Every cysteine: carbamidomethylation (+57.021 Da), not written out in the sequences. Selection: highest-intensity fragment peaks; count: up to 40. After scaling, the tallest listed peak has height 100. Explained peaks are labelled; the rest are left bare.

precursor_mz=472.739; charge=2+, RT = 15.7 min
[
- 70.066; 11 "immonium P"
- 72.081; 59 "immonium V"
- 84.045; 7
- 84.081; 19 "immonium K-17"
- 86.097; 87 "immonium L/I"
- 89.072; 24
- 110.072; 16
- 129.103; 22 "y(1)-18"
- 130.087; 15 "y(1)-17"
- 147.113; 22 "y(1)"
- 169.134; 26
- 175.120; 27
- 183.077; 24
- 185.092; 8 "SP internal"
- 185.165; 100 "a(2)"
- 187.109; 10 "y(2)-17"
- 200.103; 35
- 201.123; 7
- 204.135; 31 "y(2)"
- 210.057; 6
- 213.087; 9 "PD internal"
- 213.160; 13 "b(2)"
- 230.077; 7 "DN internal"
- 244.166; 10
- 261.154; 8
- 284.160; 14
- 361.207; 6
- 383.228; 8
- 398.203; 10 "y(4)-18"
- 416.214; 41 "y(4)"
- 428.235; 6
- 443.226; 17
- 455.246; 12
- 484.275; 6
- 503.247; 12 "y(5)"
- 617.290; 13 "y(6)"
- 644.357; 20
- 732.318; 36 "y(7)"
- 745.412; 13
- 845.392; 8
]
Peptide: VIDNSPDGK
How sure: near certain
Molecular formula: C39H65N11O16
Monoisotopic mass: 943.4611 Da
Protein: T-complex protein 1 subunit zeta (cct-6, P46550)
Location: 281-289
Taxon: Caenorhabditis elegans
Residues whose order the peaks leave open: V1-I2, P6-D7

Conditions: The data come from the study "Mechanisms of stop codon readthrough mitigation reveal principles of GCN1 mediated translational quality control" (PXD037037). Species listed for the study: Caenorhabditis elegans and Homo sapiens. The digesting enzyme was trypsin. The spectra come from Q Exactive HF, and fragmentation was by HCD.